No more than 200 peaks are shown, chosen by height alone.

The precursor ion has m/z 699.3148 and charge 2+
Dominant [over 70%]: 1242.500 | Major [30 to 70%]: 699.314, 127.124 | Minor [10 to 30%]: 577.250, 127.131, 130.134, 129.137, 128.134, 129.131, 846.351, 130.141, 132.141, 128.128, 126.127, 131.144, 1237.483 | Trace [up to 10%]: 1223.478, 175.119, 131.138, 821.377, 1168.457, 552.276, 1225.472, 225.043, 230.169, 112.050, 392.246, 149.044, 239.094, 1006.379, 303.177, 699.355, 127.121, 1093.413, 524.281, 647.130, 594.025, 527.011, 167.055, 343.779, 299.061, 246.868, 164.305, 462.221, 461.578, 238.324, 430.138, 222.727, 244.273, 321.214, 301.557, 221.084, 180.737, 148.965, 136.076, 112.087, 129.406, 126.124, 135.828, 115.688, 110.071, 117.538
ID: [TMTpro]-SC[Carbamidomethyl]PGDC[Carbamidomethyl]NQR [98%]
PTMs: a TMTpro tag on the N-terminus, carbamidomethylation on C2 and carbamidomethylation on C6
Precursor error: +0.2 ppm
Intensity explained: 60%
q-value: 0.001
Labelled peaks: 112.087 imm. R-17, 126.124 reporter ion, 126.127 reporter ion, 127.121 reporter ion, 127.124 reporter ion, 127.131 reporter ion, 128.128 reporter ion, 128.134 reporter ion, 129.131 reporter ion, 129.137 reporter ion, 130.134 reporter ion, 130.141 reporter ion, 131.138 reporter ion, 131.144 reporter ion, 132.141 reporter ion, 175.119 y1, 303.177 y2, 392.246 b1, 430.138 internal-C[Carbamidomethyl]PGD, 524.281 a2, 552.276 b2, 577.250 y4, 699.314 precursor^2, 821.377 b5, 846.351 y7, 1006.379 y8

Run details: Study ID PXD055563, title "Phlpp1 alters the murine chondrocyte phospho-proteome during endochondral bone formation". The sample is from Mus musculus. Experimental condition: material: chondrocytes; extract: total protein (unenriched); fraction: 01. Cleavage enzyme: trypsin. Acquisition was done on Orbitrap Fusion Lumos.